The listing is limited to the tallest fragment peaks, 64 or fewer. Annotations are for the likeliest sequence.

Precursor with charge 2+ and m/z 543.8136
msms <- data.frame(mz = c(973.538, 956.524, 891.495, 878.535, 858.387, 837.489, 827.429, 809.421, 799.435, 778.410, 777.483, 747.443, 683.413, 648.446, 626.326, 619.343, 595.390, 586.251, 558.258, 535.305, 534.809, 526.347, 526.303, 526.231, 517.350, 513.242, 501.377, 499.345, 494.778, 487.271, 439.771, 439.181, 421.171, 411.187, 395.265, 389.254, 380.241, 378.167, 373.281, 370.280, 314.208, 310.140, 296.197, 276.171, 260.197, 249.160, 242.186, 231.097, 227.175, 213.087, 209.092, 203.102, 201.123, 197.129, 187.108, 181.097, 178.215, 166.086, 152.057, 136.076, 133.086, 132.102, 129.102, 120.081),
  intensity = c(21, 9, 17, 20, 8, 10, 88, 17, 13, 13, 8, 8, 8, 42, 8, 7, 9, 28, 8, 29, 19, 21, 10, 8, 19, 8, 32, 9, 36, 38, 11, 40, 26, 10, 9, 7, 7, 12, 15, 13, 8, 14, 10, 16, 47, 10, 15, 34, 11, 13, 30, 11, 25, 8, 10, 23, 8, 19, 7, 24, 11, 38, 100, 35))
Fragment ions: 132.102 y_1 +L | 260.197 y_2 +K | 373.281 y_3 +I | 501.377 y_4 +K | 648.446 y_5 +F | 777.483 y_6 +E | 878.535 y_7 +T | 439.771 y_7^2+ | 209.092 b_2 +[-17.0265]-QP | 310.140 b_3 +T | 439.181 b_4 +E | 586.251 b_5 +F | 827.429 b_7 +KI | 242.186 y_2-H2O | 380.241 y_6-H2O^2+ | 421.171 b_4-H2O | 809.421 b_7-H2O | 181.097 a_2 | 411.187 a_4 | 558.258 a_5 | 799.435 a_7 | 534.809 prec-H2O^2+ | 535.305 prec-NH3^2+ | 203.102 internal TE-CO | 213.087 internal TE-H2O | 231.097 internal TE | 276.171 internal FK | 370.280 internal KIK | 378.167 internal TEF | 389.254 internal FKI | 517.350 internal FKIK | 120.081 F immonium
Best match: [-17.0265]-QPTEFKIKL, probability 99%
Formula: C52H83N11O14
Bond coverage: 7 of 8
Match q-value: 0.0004
From protein: Polymerase delta-interacting protein 3 (POLDIP3, Q9BY77)
Protein positions: 413-421
Observed mass: 1085.613 Da

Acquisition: The material is from Homo sapiens. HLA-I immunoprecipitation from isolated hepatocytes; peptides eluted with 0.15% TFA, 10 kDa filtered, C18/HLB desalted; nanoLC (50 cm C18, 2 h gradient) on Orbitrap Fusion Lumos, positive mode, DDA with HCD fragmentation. Experimental condition: extract: HLA-I bound peptides (immunoprecipitation). Enzyme: none (no digestion step). Tandem mass spectra were obtained on Orbitrap Fusion Lumos by means of HCD fragmentation.